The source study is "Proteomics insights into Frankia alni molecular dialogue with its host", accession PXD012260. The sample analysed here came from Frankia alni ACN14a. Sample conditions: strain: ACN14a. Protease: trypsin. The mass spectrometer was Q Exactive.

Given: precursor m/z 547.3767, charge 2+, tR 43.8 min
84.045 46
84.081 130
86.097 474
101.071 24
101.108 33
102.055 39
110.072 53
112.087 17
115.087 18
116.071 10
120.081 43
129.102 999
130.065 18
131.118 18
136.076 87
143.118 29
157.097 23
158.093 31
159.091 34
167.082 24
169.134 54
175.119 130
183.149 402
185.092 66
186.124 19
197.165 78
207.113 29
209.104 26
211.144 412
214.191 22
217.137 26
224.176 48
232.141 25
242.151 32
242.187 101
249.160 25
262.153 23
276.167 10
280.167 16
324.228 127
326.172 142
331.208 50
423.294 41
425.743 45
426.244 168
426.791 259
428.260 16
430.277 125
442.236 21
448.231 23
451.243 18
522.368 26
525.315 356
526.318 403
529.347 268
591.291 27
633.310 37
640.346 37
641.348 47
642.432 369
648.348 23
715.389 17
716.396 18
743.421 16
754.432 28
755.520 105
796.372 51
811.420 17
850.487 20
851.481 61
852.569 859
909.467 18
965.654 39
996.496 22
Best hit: KIPLIVVVGR (99%)
Mods: none
Chemical formula: C52H96N14O11
Monoisotopic mass: 1092.7383 Da
Error: +0.5 ppm
Backbone bonds with an ion: 9 of 9
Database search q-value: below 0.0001
From protein: Threonine--tRNA ligase (thrS, Q0RTX6)
Residues: 614-623
Organism: Frankia alni
Neutral mass: 1092.739 Da
Fragment ions: 84.081 = K-17 immonium | 86.097 = L/I immonium | 101.108 = a1 | 112.087 = R-17 immonium | 129.102 = internal-VG-28 | 157.097 = internal-VG | 158.093 = y1-17 | 175.119 = y1 | 183.149 = internal-IP-28 | 211.144 = internal-IP | 214.191 = a2 | 224.176 = b2-18 | 232.141 = y2 | 242.187 = b2 | 324.228 = b6-17^2 | 331.208 = y3 | 423.294 = b8-17^2 | 426.791 = y8^2 | 430.277 = y4 | 522.368 = internal-PLIVV | 529.347 = y5 | 642.432 = y6 | 755.520 = y7 | 852.569 = y8 | 965.654 = y9
Likely interfering peptide: AGLPLDPPGVR [z=2] - 242.151 = b3 | 428.260 = y4 | 525.315 = y5 | 640.346 = y6